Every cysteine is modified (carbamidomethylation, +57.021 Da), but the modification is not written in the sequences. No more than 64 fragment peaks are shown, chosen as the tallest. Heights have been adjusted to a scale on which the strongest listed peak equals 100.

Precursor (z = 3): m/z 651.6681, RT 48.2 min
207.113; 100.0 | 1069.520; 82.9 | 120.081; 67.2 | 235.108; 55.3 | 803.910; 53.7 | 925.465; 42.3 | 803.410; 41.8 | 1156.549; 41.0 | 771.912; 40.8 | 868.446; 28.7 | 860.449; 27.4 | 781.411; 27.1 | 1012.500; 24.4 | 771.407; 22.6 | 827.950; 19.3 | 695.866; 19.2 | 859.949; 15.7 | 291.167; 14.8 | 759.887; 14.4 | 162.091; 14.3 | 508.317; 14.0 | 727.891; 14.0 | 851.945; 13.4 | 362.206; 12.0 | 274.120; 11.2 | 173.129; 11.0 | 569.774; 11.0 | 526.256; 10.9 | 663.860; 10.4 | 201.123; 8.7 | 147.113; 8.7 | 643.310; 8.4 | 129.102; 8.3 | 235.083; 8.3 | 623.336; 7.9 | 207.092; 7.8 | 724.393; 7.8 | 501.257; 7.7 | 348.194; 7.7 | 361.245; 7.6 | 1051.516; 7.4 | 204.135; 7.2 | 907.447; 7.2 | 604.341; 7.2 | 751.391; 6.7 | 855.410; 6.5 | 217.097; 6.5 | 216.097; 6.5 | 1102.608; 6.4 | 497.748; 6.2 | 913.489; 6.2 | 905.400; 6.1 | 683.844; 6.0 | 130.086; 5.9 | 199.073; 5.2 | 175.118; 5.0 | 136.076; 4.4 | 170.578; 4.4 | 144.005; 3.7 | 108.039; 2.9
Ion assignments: {"147.113": "y1", "204.135": "y2", "291.167": "y3", "362.206": "y4", "695.866": "y14^2+", "759.887": "y15^2+", "803.410": "y16^2+", "859.949": "y17^2+", "235.108": "b2", "348.194": "b3", "129.102": "y1-H2O", "130.086": "y1-NH3", "663.860": "y14-CH4SO^2+", "727.891": "y15-CH4SO^2+", "771.407": "y16-CH4SO^2+", "827.950": "y17-CH4SO^2+", "217.097": "b2-H2O", "207.113": "a2", "216.097": "ASG internal", "120.081": "imm. F", "771.912": "y16-CH4SO^2+ iso1", "803.910": "y16^2+ iso1", "860.449": "y17^2+ iso1"}
Proposed peptide: SFLSQSSM(+15.99)RPAGNVLASGK (good)
Elemental formula: C82H137N25O28S; Cleavages seen: 8 of 18; Species: Toxoplasma gondii; Measured neutral mass: 1951.982 Da

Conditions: Organism: Toxoplasma gondii ME49. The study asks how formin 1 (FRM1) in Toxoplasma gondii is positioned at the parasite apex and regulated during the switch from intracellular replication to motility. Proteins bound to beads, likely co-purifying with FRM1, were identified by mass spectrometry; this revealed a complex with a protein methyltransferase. Experimental condition: strain: ME49; extract: in-gel tryptic digest. Protein digestion was performed with trypsin. The instrument was Orbitrap Eclipse.